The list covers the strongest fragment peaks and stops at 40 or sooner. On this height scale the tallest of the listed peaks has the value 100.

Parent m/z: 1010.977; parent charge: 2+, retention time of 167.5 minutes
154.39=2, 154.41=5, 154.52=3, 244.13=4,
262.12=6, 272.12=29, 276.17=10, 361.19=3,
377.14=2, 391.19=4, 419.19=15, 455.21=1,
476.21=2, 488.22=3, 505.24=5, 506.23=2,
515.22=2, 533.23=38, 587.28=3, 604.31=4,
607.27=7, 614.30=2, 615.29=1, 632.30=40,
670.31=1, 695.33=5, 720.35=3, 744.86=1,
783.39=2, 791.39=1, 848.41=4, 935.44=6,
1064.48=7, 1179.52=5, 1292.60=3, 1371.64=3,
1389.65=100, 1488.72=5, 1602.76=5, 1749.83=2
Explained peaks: 276.17 (y2 +TR); 391.19 (y3 +D); 607.27 (y5 +TD); 720.35 (y6 +I); 791.39 (y7 +A); 848.41 (y8 +G); 1064.48 (y10 +DT); 1179.52 (y11 +D); 1292.60 (y12 +L); 1389.65 (y13 +P); 695.33 (y13++); 1488.72 (y14 +V); 744.86 (y14++); 1602.76 (y15 +N); 1749.83 (y16 +F); 272.12 (b2 +(+57.02)-VD); 419.19 (b3 +F); 533.23 (b4 +N); 632.30 (b5 +V); 488.22 (y4-H2O); 1371.64 (y13-H2O); 515.22 (b4-H2O); 614.30 (b5-H2O); 244.13 (a2); 505.24 (a4); 604.31 (a5); 262.12 (int FN); 361.19 (int FNV); 377.14 (int DFN); 476.21 (int DFNV)
Proposed peptide: (+57.02)-VDFNVPLDDTGAITDDTR (prob. 0.65); VD(+57.02)FNVPLDDTGAITDDTR (prob. 0.05); other (prob. 0.30)
The site of the modification is ambiguous.
Observed mass: 2019.939 Da

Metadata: Protein cleavage by trypsin. Recorded with HCD fragmentation (instrument: Q Exactive).